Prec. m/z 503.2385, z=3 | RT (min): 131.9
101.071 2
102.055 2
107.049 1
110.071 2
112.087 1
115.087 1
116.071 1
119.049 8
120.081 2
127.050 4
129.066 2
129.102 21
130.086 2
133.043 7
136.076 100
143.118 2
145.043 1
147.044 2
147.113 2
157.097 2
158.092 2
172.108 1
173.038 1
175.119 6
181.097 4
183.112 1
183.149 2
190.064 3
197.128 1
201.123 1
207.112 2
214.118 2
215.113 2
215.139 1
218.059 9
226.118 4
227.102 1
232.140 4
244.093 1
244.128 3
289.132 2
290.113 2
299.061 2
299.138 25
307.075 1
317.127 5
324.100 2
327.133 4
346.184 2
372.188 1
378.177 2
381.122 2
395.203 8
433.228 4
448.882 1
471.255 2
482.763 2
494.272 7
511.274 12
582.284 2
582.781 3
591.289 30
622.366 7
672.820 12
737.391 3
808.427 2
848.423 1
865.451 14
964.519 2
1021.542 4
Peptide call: YYC(cam)GVGADKVYGR
Probability correct: 0.99
PTMs: carbamidomethylation on C3
Formula: C67H98N18O20S
Theoretical neutral mass: 1506.6925 Da
Matched intensity: 84%
Bond coverage: 12 of 12
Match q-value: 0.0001
Order not fixed by the main ion series: none
Identified fragments: GA-CO internal 101.071, imm(R-NH3) 112.087, GA internal 129.066, GV-CO internal 129.102, imm(C(cam)) 133.043, imm(Y) 136.076, GV internal 157.097, y1-NH3 158.092, y1 175.119, C(cam)G-CO internal 190.064, GVG internal 214.118, y2-NH3 215.113, C(cam)G internal 218.059, y2 232.140, GAD internal 244.093, DK internal 244.128, a2 299.138, C(cam)GV internal 317.127, YC(cam) internal 324.100, b2 327.133, GADK internal 372.188, y3-NH3 378.177, YC(cam)G internal 381.122, y3 395.203, y8++ 433.228, y12+++ 448.882, y9++ 482.763, y4 494.272, y10++ 511.274, y11-H2O++ 582.284, y11-NH3++ 582.781, y11++ 591.289, y5 622.366, y12++ 672.820, y6 737.391, y7 808.427, y8-NH3 848.423, y8 865.451, y9 964.519, y10 1021.542

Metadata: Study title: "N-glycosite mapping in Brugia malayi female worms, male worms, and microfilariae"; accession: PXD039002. Sample from Brugia malayi. Sample conditions: material: whole worms; time: adult male; treatment: PNGase F deglycosylation in 18O water; extract: total tryptic peptides (no enrichment). The protease used was trypsin. Acquisition instrument: Q Exactive.